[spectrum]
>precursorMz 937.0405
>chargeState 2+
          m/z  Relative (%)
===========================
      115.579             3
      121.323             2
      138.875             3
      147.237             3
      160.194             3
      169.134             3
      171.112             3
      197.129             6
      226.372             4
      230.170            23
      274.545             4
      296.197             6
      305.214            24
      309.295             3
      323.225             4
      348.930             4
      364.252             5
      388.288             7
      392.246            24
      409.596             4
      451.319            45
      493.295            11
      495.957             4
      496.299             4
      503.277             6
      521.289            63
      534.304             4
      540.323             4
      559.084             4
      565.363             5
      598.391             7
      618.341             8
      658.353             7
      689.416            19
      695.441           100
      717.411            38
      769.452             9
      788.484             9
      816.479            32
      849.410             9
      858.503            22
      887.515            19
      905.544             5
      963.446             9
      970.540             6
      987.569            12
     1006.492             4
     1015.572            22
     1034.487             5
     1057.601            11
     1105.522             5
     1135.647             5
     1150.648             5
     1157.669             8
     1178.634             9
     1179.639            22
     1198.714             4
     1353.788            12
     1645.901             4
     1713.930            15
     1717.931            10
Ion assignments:
  451.319 y1
  598.391 y2
  695.441 y3
  858.503 y4
  1057.601 y6
  392.246 b1
  521.289 b2
  618.341 b3
  717.411 b4
  816.479 b5
  887.515 b6
  1015.572 b7
  1178.634 b8
  503.277 b2-18
  364.252 a1
  493.295 a2
  689.416 a4
  788.484 a5
  1150.648 a8
  169.134 internal-PV-28
  171.112 internal-VA
  197.129 internal-PV
  296.197 internal-PVV
  658.353 internal-PVVAQY
  305.214 intact tag
Peptide matches:
1. (tmtpro)-SEPVVAQYPFK(tmtpro)	confident
Mass error: +1.2 ppm
Intensity explained: 68%
Organism: Mus musculus
Measured neutral mass: 1872.066 Da
Cleavage: one end was not made by the enzyme
Stretches of unproven order: none

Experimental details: The biological material was derived from Mus musculus. The sample: strain: C57BL/6J; genotype: wild type; mixed in run: ages 6, 15, 24 and 30 months. The digest was prepared with trypsin. The data come from Orbitrap Fusion Lumos.